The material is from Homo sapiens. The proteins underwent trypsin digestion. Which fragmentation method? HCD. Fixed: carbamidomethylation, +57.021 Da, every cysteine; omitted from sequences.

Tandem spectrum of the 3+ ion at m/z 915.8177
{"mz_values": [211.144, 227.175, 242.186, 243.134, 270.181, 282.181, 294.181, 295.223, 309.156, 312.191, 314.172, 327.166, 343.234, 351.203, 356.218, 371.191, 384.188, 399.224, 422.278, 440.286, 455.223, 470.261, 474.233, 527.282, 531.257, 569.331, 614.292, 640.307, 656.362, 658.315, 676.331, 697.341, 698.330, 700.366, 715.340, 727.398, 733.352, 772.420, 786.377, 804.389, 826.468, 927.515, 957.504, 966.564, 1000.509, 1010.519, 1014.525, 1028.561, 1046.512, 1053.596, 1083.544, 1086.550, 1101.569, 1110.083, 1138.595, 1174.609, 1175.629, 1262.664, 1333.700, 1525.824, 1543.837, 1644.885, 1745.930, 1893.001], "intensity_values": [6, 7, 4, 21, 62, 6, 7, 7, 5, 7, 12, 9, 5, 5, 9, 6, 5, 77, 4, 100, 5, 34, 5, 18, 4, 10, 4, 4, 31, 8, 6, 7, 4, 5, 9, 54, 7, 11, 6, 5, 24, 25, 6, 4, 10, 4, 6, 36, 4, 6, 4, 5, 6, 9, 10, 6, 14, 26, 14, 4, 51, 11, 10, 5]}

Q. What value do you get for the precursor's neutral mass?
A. 2744.431 Da, the result of (m/z minus 1.00728) times 3.

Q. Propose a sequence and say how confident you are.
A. (+43.01)-LLEAGPTQFTTPLASFTTVASEPPVK (very strong)

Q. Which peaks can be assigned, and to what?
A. 440.286 y4; 399.224 b3; 270.181 b2; 727.398 y7; 1543.837 y15; 1028.561 y10; 470.261 b4; 656.362 y6; 1262.664 y12; 927.515 y9; 826.468 y8; 243.134 int(LE); 527.282 b5; 1333.700 y13; 1175.629 y11; 314.172 int(LEA); 1644.885 y16; 772.420 y15++; 1138.595 y22++; 1745.930 y17; 1000.509 b9; 569.331 y5; 1110.083 y21++; 327.166 int(PTQ); 312.191 int(TPL); 294.181 int(PPV); 676.331 int(PTQFTT); 282.181 int(PLA); 211.144 int(PL); 371.191 int(LEAG); 343.234 y3; 1893.001 y18; 309.156 int(PTQ-H2O); 384.188 int(GPTQ); 474.233 int(PTQF); 242.186 a2; 422.278 y4-H2O; 1525.824 y15-H2O; 1083.544 b10-H2O

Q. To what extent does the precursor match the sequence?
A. Error in ppm: +1.5 (calculated m/z 915.8164).

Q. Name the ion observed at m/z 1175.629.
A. Peak at m/z 1175.629, assigned y11: the last 11 residues (FTTVASEPPVK), charge 1+.

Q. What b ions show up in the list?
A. b2, b3, b4, b5 and b9.

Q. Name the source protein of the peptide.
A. Bromodomain-containing protein 8 (BRD8, Q9H0E9), residues 270 to 295.